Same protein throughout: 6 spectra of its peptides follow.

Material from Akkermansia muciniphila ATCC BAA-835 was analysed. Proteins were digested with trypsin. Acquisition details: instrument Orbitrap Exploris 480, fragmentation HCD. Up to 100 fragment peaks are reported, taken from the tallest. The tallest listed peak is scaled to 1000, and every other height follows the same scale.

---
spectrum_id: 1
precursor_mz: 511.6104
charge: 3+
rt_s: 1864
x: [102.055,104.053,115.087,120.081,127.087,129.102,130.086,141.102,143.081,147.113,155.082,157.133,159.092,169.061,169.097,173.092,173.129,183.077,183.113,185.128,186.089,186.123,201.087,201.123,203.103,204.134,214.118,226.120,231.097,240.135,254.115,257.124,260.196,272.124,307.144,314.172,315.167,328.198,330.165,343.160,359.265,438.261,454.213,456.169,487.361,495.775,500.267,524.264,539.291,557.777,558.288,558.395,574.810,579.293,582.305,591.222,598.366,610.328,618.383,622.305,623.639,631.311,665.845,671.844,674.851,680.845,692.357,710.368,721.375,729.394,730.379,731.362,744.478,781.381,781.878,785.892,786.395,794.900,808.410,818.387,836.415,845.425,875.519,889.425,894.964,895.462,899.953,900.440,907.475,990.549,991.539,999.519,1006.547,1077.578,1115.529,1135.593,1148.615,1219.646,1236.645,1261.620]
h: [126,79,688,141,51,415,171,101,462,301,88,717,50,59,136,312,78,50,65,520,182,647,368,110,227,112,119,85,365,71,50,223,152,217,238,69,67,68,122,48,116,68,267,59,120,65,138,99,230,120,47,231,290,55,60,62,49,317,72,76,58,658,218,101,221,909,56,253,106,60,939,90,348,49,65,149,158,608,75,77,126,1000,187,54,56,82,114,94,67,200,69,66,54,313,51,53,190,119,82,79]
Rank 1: LAEAASDMWAKVIK
Confidence: 0.99
Other candidates: none close
Explained peaks:
147.113 → y1
260.196 → y2
359.265 → y3
487.361 → y4
558.395 → y5
744.478 → y6
875.519 → y7
438.261 → y7++
990.549 → y8
495.775 → y8++
1077.578 → y9
539.291 → y9++
1148.615 → y10
574.810 → y10++
1219.646 → y11
610.328 → y11++
674.851 → y12++
710.368 → y13++
185.128 → b2
314.172 → b3
129.102 → y1-H2O
130.086 → y1-NH3
665.845 → y12-H2O++
157.133 → a2
254.115 → internal AEA-H2O
272.124 → internal AEA
343.160 → internal AEAA
102.055 → Imm-E
104.053 → Imm-M
159.092 → Imm-W
Apparently also in the isolation window: AANVTEVVFDRGGFKFCGK (4+, m/z 512.01): b2 143.081, y2 204.134, b3 257.124, y3 307.144, y4 454.213, y5 582.305, y7 786.395, y9 999.519, y11 1261.620

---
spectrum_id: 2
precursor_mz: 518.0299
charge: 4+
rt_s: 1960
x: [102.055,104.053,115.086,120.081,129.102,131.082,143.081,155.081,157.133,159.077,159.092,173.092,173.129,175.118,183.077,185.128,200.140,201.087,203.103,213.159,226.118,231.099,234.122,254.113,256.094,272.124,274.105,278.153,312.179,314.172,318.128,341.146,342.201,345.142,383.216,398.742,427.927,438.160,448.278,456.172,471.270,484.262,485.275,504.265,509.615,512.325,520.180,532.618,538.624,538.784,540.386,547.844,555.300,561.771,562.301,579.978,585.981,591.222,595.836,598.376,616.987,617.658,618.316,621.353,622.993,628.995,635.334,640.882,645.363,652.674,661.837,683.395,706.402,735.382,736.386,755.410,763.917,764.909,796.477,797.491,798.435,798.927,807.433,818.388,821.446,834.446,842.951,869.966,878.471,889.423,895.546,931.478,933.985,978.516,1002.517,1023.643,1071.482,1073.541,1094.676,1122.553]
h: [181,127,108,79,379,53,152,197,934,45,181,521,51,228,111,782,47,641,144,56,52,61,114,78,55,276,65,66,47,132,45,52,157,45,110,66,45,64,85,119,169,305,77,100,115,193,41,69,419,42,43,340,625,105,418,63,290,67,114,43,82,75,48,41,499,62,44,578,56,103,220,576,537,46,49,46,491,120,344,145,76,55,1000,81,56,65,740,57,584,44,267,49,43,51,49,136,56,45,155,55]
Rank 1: LAEAASDMWAKVIKATAHR
Confidence: 0.99
Other candidates: none close
Explained peaks:
175.118 → y1
312.179 → y2
383.216 → y3
484.262 → y4
555.300 → y5
278.153 → y5++
683.395 → y6
342.201 → y6++
796.477 → y7
398.742 → y7++
895.546 → y8
448.278 → y8++
1023.643 → y9
512.325 → y9++
1094.676 → y10
547.844 → y10++
640.882 → y11++
706.402 → y12++
471.270 → y12+++
763.917 → y13++
509.615 → y13+++
807.433 → y14++
538.624 → y14+++
842.951 → y15++
562.301 → y15+++
878.471 → y16++
585.981 → y16+++
628.995 → y17+++
978.516 → y18++
652.674 → y18+++
185.128 → b2
314.172 → b3
234.122 → y4-NH3++
755.410 → y13-NH3++
798.435 → y14-H2O++
798.927 → y14-NH3++
834.446 → y15-NH3++
869.966 → y16-NH3++
933.985 → y17-H2O++
157.133 → a2
115.086 → internal AA-CO
131.082 → internal AS-CO
143.081 → internal AA
155.081 → internal AT-H2O
159.077 → internal AS
173.092 → internal AT
183.077 → internal AE-H2O
200.140 → internal AK
201.087 → internal AE
213.159 → internal VI
254.113 → internal AEA-H2O
256.094 → internal ASD-H2O
272.124 → internal AEA
274.105 → internal ASD
318.128 → internal MW
345.142 → internal AASD
102.055 → Imm-E
104.053 → Imm-M
159.092 → Imm-W

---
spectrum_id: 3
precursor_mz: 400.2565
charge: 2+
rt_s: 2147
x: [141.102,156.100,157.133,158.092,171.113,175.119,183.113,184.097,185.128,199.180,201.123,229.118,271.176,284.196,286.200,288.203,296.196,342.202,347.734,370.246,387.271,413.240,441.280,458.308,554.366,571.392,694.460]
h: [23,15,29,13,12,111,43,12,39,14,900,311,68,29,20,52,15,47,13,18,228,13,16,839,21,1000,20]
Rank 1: DLLAVLR
Confidence: 0.99
Other candidates: none close
Explained peaks:
175.119 → y1
288.203 → y2
387.271 → y3
458.308 → y4
571.392 → y5
286.200 → y5++
229.118 → b2
342.202 → b3
413.240 → b4
158.092 → y1-NH3
271.176 → y2-NH3
370.246 → y3-NH3
441.280 → y4-NH3
554.366 → y5-NH3
201.123 → a2
157.133 → internal LA-CO
171.113 → internal AV
185.128 → internal LA
284.196 → internal LAV

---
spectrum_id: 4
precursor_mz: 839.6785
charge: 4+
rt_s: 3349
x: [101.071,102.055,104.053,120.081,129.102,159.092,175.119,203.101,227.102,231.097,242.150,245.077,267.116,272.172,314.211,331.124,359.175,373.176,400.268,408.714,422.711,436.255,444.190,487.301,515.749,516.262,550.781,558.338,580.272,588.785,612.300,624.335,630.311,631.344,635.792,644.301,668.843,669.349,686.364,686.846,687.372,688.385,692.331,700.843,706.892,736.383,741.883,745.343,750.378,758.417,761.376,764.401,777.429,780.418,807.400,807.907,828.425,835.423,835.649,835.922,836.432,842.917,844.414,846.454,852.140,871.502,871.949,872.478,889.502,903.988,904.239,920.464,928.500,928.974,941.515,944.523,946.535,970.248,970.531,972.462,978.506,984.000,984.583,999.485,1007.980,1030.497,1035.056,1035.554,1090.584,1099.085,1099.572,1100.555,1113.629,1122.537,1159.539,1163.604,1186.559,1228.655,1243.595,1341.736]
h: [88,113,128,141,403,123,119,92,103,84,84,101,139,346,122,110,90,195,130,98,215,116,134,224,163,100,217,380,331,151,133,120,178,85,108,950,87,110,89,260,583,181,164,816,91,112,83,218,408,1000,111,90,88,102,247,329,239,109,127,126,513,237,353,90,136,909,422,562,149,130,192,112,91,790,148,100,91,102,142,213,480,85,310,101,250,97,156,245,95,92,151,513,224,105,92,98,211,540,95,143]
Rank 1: M[Oxidation]FKANHVWEQLVNAGSDAIDEIIAEASKPR
Confidence: 0.99
Other candidates: none close
Explained peaks:
175.119 → y1
272.172 → y2
400.268 → y3
487.301 → y4
558.338 → y5
687.372 → y6
758.417 → y7
871.502 → y8
436.255 → y8++
984.583 → y9
1113.629 → y10
1228.655 → y11
1341.736 → y12
706.892 → y13++
764.401 → y14++
836.432 → y16++
871.949 → y17++
928.974 → y18++
978.506 → y19++
1035.056 → y20++
1099.085 → y21++
1163.604 → y22++
745.343 → b6
373.176 → b6++
844.414 → b7
422.711 → b7++
1030.497 → b8
515.749 → b8++
1159.539 → b9
580.272 → b9++
644.301 → b10++
700.843 → b11++
750.378 → b12++
807.400 → b13++
842.917 → b14++
972.462 → b17++
1007.980 → b18++
1186.559 → b21++
920.464 → y18-NH3++
203.101 → b3-H2O++
780.418 → b7-CH4SO
635.792 → b10-NH3++
692.331 → b11-NH3++
267.116 → a2
835.423 → parent-NH3++++
242.150 → internal QL
245.077 → internal DE
331.124 → internal AGSD
444.190 → internal WEQ
101.071 → Imm-Q
102.055 → Imm-E
104.053 → Imm-M
120.081 → Imm-F
159.092 → Imm-W
807.907 → b13++ 13C
1035.554 → y20++ 13C

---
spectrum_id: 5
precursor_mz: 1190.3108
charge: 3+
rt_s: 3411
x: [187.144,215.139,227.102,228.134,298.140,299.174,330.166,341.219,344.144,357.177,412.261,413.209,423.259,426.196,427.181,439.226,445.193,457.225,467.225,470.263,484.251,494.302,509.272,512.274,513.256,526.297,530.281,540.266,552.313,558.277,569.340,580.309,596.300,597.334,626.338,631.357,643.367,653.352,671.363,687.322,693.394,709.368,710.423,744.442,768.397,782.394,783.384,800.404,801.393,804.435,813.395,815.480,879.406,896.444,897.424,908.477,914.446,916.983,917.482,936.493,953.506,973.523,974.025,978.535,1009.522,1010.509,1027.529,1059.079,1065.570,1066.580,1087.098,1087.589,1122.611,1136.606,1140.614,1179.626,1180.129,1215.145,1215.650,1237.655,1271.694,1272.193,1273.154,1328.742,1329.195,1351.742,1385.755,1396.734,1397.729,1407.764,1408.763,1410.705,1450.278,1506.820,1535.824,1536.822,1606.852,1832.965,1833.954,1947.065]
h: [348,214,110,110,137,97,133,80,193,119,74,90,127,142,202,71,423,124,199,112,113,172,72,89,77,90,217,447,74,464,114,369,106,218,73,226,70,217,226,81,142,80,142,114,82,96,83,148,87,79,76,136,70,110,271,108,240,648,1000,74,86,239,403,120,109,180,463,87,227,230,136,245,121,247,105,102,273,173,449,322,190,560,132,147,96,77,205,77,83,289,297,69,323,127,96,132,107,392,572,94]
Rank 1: TLDDLIENIIANAGGILPEAQGLTASYALHAYLK
Confidence: 0.90
Other candidates: none close
Explained peaks:
423.259 → y3
494.302 → y4
631.357 → y5
744.442 → y6
815.480 → y7
978.535 → y8
1065.570 → y9
1136.606 → y10
1237.655 → y11
1407.764 → y13
1535.824 → y14
1606.852 → y15
1832.965 → y17
916.983 → y17++
973.523 → y18++
1087.098 → y21++
1122.611 → y22++
1179.626 → y23++
1215.145 → y24++
1271.694 → y25++
215.139 → b2
330.166 → b3
445.193 → b4
558.277 → b5
671.363 → b6
800.404 → b7
914.446 → b8
1027.529 → b9
1140.614 → b10
1396.734 → b13
908.477 → y17-NH3++
427.181 → b4-H2O
540.266 → b5-H2O
653.352 → b6-H2O
782.394 → b7-H2O
896.444 → b8-H2O
897.424 → b8-NH3
1009.522 → b9-H2O
1010.509 → b9-NH3
187.144 → a2
530.281 → a5
643.367 → a6
227.102 → internal PE
228.134 → internal NI
298.140 → internal PEA
299.174 → internal IAN
341.219 → internal NII
344.144 → internal LDD
357.177 → internal IEN
426.196 → internal PEAQ
470.263 → internal LIEN
596.300 → internal PEAQGL
917.482 → y17++ 13C
974.025 → y18++ 13C
1066.580 → y9 13C
1180.129 → y23++ 13C
1215.650 → y24++ 13C
1272.193 → y25++ 13C
1397.729 → b13 13C
1408.763 → y13 13C
1536.822 → y14 13C
1833.954 → y17 13C

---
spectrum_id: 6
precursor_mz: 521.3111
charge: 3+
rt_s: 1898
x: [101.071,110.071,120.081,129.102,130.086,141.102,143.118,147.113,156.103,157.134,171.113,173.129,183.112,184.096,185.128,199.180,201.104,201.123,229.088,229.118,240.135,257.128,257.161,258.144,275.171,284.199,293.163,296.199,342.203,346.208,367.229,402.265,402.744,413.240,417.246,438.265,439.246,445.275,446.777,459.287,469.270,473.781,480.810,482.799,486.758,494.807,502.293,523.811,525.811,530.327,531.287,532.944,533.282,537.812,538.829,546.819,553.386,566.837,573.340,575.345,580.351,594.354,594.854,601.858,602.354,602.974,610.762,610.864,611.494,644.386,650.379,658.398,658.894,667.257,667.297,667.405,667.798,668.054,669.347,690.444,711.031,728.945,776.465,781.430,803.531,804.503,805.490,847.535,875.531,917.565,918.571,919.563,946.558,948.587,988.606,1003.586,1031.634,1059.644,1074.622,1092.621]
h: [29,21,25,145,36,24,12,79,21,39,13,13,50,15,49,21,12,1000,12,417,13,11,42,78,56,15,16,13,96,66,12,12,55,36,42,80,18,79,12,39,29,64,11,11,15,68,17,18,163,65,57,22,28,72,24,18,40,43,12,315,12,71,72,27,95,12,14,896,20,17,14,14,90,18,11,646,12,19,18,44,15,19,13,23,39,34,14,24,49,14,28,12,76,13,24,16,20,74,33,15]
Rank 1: DLLAVLRLHNAAQK
Confidence: 0.99
Other candidates: none close
Explained peaks:
147.113 → y1
275.171 → y2
346.208 → y3
417.246 → y4
531.287 → y5
781.430 → y7
469.270 → y8++
525.811 → y9++
575.345 → y10++
610.864 → y11++
667.405 → y12++
445.275 → y12+++
229.118 → b2
342.203 → b3
413.240 → b4
1031.634 → b9
573.340 → b10++
129.102 → y1-H2O
130.086 → y1-NH3
257.161 → y2-H2O
258.144 → y2-NH3
566.837 → y10-NH3++
602.354 → y11-NH3++
658.894 → y12-NH3++
201.123 → a2
143.118 → internal AV-CO
157.134 → internal LA-CO
171.113 → internal AV
185.128 → internal LA
284.199 → internal LAV
101.071 → Imm-Q
110.071 → Imm-H

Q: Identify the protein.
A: Vitamin B12-dependent ribonucleotide reductase (Amuc_1970, B2UNR7).

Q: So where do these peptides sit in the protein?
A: DLLAVLR (587-593), DLLAVLRLHNAAQK (587-600), TLDDLIENIIANAGGILPEAQGLTASYALHAYLK (613-646), LAEAASDMWAKVIK (665-678), LAEAASDMWAKVIKATAHR (665-683), MFKANHVWEQLVNAGSDAIDEIIAEASKPR (935-964).

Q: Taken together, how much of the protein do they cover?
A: Coverage = 97/1180 residues = 8%.